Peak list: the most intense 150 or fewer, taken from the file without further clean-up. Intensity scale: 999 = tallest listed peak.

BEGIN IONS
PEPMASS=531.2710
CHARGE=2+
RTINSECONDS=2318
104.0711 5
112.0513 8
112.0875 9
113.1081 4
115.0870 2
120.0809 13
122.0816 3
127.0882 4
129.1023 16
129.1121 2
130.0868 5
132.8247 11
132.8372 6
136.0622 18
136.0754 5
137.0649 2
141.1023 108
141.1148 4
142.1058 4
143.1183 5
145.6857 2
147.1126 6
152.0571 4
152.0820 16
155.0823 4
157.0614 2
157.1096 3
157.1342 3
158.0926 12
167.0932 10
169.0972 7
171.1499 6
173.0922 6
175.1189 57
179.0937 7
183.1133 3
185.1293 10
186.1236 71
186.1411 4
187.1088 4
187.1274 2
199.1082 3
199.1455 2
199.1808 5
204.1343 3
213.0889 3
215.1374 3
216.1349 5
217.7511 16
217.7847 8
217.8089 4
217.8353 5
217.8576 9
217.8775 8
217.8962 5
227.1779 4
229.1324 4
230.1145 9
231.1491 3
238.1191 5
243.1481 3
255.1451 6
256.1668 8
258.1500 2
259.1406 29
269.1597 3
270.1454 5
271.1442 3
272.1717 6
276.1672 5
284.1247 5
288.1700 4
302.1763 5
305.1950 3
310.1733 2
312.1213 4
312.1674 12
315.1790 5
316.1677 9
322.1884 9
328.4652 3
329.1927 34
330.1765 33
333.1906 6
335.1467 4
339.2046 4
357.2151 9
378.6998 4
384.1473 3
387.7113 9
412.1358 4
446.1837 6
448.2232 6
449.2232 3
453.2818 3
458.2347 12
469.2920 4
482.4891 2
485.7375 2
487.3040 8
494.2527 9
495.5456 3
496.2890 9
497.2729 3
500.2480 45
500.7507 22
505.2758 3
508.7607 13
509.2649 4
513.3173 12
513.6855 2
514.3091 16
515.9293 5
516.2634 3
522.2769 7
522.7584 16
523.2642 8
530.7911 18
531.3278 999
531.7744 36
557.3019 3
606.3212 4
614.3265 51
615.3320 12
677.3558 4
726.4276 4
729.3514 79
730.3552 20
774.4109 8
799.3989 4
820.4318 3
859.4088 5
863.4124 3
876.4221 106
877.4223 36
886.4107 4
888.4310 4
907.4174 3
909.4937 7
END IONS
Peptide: (+57.02)-KFDGVEGPR
Chance of being right: 85%
Not ruled out: anything else (15%)
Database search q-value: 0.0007 | Protein match: La-related protein 1 (LARP1, Q6PKG0) | Residues: 367-375 | Taxon: Homo sapiens | Measured neutral mass: 1060.527 Da
Peak annotations: 112.0875 [immonium R-NH3] | 120.0809 [immonium F] | 127.0882 [GP-CO internal] | 129.1121 [immonium R] | 155.0823 [GP internal] | 157.1096 [y1-H2O] | 158.0926 [y1-NH3] | 175.1189 [y1] | 186.1236 [b1] | 187.1274 [b1 iso1] | 255.1451 [y2-NH3] | 272.1717 [y2] | 284.1247 [EGP internal] | 305.1950 [a2] | 312.1674 [y3-NH3] | 315.1790 [b2-H2O] | 316.1677 [b2-NH3] | 329.1927 [y3] | 333.1906 [b2] | 448.2232 [b3] | 449.2232 [b3 iso1] | 458.2347 [y4] | 522.7584 [parent-NH3 2+] | 523.2642 [parent-NH3 2+ iso1] | 557.3019 [y5] | 614.3265 [y6] | 615.3320 [y6 iso1] | 729.3514 [y7] | 730.3552 [y7 iso1] | 876.4221 [y8] | 877.4223 [y8 iso1]

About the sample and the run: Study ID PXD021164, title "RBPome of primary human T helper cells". The sample analysed here came from Homo sapiens. Sample conditions: material: CD4+ T helper cells (TH0 culture); treatment: UV crosslinking; extract: oligo-dT RNA interactome capture eluate, RNase treated. Digestion: trypsin. MS2 spectra: HCD, acquired on Q Exactive HF.